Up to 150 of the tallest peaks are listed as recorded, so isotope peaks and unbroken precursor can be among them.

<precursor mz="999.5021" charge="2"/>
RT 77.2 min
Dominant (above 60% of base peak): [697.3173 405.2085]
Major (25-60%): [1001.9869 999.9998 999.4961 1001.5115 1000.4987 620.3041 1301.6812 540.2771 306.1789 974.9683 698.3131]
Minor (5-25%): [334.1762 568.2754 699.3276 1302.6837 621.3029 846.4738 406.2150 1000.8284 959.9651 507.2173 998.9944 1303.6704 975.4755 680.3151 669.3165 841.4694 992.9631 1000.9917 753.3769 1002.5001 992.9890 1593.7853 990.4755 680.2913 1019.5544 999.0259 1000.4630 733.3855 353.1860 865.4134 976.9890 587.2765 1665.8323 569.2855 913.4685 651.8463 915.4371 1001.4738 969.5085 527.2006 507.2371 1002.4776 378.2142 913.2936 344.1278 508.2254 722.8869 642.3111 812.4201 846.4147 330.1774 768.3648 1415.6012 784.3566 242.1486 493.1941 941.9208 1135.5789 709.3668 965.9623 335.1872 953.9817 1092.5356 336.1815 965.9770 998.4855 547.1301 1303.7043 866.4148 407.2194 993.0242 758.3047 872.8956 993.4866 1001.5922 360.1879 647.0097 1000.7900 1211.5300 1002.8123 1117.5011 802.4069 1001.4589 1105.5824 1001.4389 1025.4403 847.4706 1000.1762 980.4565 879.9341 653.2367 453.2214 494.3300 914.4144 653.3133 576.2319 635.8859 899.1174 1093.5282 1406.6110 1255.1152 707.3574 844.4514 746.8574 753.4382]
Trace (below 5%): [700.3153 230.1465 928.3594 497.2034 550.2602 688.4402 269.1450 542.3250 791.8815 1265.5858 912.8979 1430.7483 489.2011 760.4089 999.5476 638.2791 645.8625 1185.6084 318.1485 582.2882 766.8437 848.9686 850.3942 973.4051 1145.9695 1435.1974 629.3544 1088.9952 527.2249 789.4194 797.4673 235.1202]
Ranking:
1) [Carbamidomethyl]-LYAYEPADTALLLDNMK 0.75
Observed mass: 1996.990 Da
Peak assignments:
306.18,a(2)
334.18,b(2)
405.21,b(3)
406.22,b(3) iso1
407.22,b(3) iso2
507.22,y(4)
508.23,y(4) iso1
540.28,a(4)
550.26,b(4)-18
568.28,b(4)
620.30,y(5)
621.30,y(5) iso1
697.32,b(5)
707.36,y(13)-17^2
733.39,y(6)
846.47,y(7)
847.47,y(7) iso1
865.41,b(7)
866.41,b(7) iso1
990.48,p-18^2
999.50,p^2
1000.00,p^2 iso1
1000.50,p^2 iso2
1000.99,p^2 iso3
1265.59,b(11)
1301.68,y(12)
1302.68,y(12) iso1
1593.79,y(14)

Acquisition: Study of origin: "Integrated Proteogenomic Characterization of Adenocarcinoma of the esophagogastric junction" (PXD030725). The analysed material came from Homo sapiens. Tissue ground under liquid nitrogen, lysed, TCA precipitated, trypsin digested; phosphopeptides enriched by IMAC; nanoElute reversed-phase gradient, timsTOF Pro in PASEF mode. Recorded for this sample: material: esophagogastric junction tissue. For digestion, trypsin was used.